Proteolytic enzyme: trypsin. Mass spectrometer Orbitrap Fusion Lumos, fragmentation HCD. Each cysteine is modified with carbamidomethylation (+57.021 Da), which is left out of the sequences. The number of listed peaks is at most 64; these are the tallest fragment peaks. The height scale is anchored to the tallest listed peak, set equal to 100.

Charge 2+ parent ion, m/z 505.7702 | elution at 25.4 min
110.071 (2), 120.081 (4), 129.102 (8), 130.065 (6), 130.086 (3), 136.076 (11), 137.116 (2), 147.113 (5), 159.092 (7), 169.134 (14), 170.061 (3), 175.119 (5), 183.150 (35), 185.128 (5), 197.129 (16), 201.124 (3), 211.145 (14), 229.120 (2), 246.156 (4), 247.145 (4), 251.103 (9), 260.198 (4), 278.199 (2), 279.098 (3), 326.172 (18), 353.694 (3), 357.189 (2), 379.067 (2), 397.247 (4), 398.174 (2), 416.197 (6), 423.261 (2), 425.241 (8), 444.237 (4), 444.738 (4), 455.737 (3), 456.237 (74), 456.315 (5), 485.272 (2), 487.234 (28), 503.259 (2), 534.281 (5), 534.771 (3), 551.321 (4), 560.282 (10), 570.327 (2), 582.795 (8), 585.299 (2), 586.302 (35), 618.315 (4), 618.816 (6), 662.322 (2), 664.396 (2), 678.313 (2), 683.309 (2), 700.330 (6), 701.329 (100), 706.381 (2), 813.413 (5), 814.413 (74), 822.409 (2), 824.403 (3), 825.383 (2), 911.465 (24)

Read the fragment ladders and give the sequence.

The precursor at m/z 505.7702 with charge 2+ has a neutral mass of 1009.526 Da.

Take water plus a proton (19.018) as the start and read the y series from the C-terminus:
y1 185.128: +166.110 = R(+10.01)
y3 416.197: +231.069 = a mass that would fit A + C(+57.02)
y4 487.234: +71.037 = A
y5 586.302: +99.068 = V
y6 701.329: +115.027 = D
y7 814.413: +113.084 = L/I
y8 911.465: +97.052 = P
Step from the final y ion to the whole peptide (MH+): 99.07 = V

b ions in order from the N-terminus, measured from a proton (1.007):
b2 197.129: +196.122 = a mass that would fit P + V
b4 425.241: +228.112 = a mass that would fit D + L/I, or E + V, or M + P

Reading, N- to C-terminus: VPLDVA{231.069}R[+10.0083] (unresolved stretches are given as masses). Any L could be I.

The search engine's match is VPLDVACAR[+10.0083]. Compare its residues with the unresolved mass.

231.069 = C[+57.0215]A (calculated 231.068)
Total: 1009.525 Da calculated, 1009.526 Da from the precursor.

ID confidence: near certain
Annotated peaks:
y6: 701.329
y8++: 456.237
y7: 814.413
y5: 586.302
internal PL-CO: 183.150
y4: 487.234
y8: 911.465
internal PLD: 326.172
b2: 197.129
internal PL: 211.145
a2: 169.134
b4: 425.241
y3: 416.197
y1: 185.128
a4: 397.247
internal LD-CO: 201.124
internal LD: 229.120